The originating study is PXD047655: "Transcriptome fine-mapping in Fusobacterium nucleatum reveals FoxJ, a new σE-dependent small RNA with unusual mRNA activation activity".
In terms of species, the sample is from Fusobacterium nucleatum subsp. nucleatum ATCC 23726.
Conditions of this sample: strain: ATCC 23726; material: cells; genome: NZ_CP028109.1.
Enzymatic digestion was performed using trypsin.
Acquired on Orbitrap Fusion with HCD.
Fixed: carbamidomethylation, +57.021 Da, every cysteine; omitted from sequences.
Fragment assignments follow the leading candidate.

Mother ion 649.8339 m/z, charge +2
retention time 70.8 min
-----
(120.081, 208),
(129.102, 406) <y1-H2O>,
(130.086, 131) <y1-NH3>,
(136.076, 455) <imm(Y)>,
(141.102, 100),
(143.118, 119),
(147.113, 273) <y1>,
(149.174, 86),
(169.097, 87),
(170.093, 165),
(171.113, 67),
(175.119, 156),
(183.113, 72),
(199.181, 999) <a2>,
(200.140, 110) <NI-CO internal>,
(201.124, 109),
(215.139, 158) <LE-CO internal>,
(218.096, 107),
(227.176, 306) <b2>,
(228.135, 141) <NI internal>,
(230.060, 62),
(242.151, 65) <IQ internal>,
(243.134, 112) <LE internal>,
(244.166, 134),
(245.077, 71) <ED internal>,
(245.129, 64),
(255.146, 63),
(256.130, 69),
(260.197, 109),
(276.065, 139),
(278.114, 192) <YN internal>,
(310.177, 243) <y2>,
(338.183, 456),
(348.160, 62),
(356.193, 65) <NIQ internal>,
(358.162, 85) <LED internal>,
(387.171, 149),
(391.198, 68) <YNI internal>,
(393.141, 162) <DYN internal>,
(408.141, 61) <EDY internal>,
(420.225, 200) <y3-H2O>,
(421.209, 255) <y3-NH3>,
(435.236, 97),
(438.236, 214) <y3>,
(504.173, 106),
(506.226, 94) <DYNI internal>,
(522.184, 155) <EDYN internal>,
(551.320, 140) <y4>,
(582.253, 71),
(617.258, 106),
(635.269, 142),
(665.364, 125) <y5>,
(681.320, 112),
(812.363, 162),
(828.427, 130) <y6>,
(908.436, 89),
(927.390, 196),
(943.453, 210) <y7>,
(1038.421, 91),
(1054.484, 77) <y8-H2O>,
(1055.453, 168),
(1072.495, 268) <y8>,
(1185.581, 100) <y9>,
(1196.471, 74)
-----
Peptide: ILEDYNIQYK
Confidence: almost certain, 99%
Elemental formula: C60H91N13O19 | Precursor mass error: -1.7 ppm | Matched intensity: 60% | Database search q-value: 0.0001 | Protein: Peptidase S8/S53 domain-containing protein (HMPREF0397_1075, D5RCZ0) | Measured neutral mass: 1297.653 Da | Order not shown by the fragments: none